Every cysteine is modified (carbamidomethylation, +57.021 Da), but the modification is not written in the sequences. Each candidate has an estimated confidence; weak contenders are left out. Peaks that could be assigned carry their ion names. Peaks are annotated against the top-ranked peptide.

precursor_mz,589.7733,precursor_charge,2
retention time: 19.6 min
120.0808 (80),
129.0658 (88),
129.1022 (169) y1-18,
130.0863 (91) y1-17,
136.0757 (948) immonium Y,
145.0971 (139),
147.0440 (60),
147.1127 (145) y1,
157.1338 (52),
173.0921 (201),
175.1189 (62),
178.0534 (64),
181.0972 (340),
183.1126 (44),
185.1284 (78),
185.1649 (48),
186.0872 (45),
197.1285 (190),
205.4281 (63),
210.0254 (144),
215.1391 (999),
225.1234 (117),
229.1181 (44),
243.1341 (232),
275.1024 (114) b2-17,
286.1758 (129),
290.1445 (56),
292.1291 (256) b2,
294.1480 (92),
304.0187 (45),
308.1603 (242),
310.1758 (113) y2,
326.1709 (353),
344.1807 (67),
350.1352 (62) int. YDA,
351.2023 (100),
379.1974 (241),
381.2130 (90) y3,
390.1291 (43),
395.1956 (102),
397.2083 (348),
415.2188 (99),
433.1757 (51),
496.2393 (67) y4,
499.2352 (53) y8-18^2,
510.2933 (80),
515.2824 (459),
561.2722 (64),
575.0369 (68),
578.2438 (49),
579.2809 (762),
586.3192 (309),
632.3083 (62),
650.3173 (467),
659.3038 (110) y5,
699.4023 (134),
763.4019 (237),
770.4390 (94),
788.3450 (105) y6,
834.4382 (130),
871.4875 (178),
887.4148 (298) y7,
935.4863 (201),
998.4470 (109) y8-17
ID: YQVEYDAYK
Est. probability: 0.99
Competing matches: none
Formula: C55H75N11O18 | Monoisotopic mass: 1177.5292 Da | Error: +2.5 ppm | Share of listed intensity explained: 25% | Bonds covered: 7 of 8 | Precursor neutral mass: 1177.532 Da
Further peaks fit a co-eluting peptide: EITALAPSTM[Oxidation]K, 2+, precursor 589.31. Ions: 243.1341 = b2; 294.1480 = y2; 344.1807 = b3; 395.1956 = y3; 415.2188 = b4; 579.2809 = y5; 650.3173 = y6; 763.4019 = y7; 834.4382 = y8; 935.4863 = y9

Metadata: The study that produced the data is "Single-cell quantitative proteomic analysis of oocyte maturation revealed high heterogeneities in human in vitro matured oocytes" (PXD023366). Species sampled: Homo sapiens. Single oocytes lysed in RapiGest, reduced with DTT, alkylated with iodoacetamide, digested with trypsin, desalted on StageTips; label-free LC-MS/MS on a Q Exactive HF. Recorded for this sample: material: oocyte (single cell); time: germinal vesicle stage; treatment: none (immature). Digest: trypsin. Acquisition details: instrument Q Exactive HF, fragmentation HCD.